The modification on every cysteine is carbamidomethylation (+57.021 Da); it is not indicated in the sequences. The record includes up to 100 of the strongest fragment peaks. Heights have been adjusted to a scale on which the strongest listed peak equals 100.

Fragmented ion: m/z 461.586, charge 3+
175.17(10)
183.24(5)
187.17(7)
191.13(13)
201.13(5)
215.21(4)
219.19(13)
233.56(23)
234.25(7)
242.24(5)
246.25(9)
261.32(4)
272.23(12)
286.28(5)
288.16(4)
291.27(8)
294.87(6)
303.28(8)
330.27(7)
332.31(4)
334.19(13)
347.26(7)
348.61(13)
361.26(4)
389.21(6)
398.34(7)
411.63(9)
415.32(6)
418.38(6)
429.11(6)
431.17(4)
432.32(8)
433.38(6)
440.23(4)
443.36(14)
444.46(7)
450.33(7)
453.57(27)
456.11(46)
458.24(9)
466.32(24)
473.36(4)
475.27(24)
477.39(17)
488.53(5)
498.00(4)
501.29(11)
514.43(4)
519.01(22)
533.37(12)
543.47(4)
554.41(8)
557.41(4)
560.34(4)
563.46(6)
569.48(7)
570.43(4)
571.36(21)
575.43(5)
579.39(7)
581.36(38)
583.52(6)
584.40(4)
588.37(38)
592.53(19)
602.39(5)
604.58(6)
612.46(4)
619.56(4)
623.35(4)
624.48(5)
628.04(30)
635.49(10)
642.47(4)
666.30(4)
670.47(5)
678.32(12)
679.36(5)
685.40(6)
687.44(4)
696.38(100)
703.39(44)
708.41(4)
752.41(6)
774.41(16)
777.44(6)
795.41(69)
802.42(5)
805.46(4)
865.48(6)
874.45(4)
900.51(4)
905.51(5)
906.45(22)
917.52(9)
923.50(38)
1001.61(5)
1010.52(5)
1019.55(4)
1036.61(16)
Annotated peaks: 175.17 -> y1, 291.27 -> y4²⁺, 303.28 -> y2, 347.26 -> b3, 348.61 -> y5²⁺, 398.34 -> y6²⁺, 432.32 -> a4, 443.36 -> b4-NH3, 466.32 -> y3, 519.01 -> y8²⁺, 571.36 -> b5-NH3, 581.36 -> y4, 588.37 -> b5, 592.53 -> y9²⁺, 628.04 -> y10²⁺, 678.32 -> y5-H2O, 687.44 -> b6, 696.38 -> y5, 795.41 -> y6, 802.42 -> b7, 906.45 -> y7-NH3, 917.52 -> b8, 923.50 -> y7, 1036.61 -> y8
Possible sequences:
* KAFLQVDDYKR (99%)
Modifications: none; Monoisotopic mass: 1381.7354 Da; Explained intensity: 47%; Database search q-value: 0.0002; Stretches of unproven order: none

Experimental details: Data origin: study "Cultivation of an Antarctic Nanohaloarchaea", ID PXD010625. Recorded for this sample: run type: fraction series; organism: Candidatus Nanohaloarchaeum antarcticus with Halorubrum lacusprofundi (enrichment co-culture); material: cells (whole cell protein extract); extract: SDS-PAGE gel slice, in-gel trypsin digest; fraction: gel slice below 52 kDa. Proteins were proteolysed with trypsin. Mass spectrometer used: Orbitrap Fusion Lumos. Low-resolution MS/MS; allow 0.5 m/z on fragment masses.